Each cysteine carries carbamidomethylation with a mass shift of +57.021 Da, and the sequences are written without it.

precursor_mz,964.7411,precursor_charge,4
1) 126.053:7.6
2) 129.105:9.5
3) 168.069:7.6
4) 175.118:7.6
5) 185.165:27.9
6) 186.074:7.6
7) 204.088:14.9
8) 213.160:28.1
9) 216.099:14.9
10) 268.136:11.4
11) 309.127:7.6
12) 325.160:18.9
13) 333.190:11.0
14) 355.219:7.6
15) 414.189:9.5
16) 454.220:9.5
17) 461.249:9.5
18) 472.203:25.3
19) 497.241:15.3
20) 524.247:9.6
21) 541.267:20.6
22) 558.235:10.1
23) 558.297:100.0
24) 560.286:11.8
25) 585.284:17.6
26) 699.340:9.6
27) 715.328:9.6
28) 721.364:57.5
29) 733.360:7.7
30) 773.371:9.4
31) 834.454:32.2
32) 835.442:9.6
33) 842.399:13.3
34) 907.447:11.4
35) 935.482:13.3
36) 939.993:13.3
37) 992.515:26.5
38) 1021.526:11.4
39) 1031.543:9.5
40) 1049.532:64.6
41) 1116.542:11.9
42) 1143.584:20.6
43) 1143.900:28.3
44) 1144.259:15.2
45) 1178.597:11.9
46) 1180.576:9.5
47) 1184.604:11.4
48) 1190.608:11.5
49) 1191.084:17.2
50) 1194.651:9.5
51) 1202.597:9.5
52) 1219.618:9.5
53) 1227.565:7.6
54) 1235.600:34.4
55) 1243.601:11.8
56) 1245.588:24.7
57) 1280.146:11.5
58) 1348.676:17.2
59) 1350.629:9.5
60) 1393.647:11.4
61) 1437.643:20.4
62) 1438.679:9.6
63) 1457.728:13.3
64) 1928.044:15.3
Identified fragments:
mz,ion
175.118,y1 +R
333.190,y3 +GT
461.249,y4 +Q
558.297,y5 +P
721.364,y6 +Y
834.454,y7 +L
935.482,y8 +T
992.515,y9 +G
1049.532,y10 +G
1178.597,y11 +E
1235.600,y12 +G
1350.629,y13 +D
1437.643,y14 +S
1280.146,y25^2
1348.676,y26^2 +H
1457.728,y28^2 +AF
1143.584,y33^3
213.160,b2 +LV
541.267,y5-17
1031.543,y10-18
185.165,a2
216.099,int(SQ)
First choice: LVSQPSTQTAFHMQVRPGGLVALSDGEGGTLYPQGTR (99%)
Modifications: none
Monoisotopic mass: 3854.9374 Da
Intensity explained: 52%
Bonds covered: 18 of 36
Precursor neutral mass: 3854.935 Da

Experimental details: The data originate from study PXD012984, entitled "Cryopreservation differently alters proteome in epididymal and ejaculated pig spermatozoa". The material is from Sus scrofa domesticus. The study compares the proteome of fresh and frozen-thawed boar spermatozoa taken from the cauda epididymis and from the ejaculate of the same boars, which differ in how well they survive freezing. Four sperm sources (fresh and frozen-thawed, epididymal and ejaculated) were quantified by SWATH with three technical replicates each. Experimental condition: material: spermatozoa. The enzyme used for digestion was trypsin. Analysis was carried out on TripleTOF 5600.